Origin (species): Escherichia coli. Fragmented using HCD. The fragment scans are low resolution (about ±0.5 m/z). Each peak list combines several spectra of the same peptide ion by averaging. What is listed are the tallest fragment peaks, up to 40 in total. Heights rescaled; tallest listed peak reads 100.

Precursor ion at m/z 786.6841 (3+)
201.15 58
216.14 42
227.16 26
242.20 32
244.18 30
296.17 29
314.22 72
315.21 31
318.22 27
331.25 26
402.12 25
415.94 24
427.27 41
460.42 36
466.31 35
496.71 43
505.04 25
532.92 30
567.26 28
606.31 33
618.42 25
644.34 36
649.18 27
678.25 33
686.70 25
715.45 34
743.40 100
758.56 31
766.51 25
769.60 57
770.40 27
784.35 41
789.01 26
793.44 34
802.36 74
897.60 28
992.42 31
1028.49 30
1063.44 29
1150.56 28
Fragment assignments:
  201.15 b2+
  314.22 b3+
  427.27 b4+
  644.34 b6+
  715.45 b7+
  802.36 b8+
  1028.49 b10+
  897.60 b16++
  1063.44 b19++
  618.42 y7-H2O+
  296.17 b3-H2O+
  466.31 b5-H2O+
  784.35 b8-H2O+
  789.01 b14-H2O++
Suggested sequence: EALLGC[Carbamidomethyl]ASPEC[Carbamidomethyl]YQDQAAFLGAS
ID confidence: strong, 90%
Close rivals: none
PTMs: carbamidomethylation on C6 and carbamidomethylation on C11 | Formula: C100H152N26O36S2 | Share of listed intensity explained: 39% | Bond coverage: 9 of 21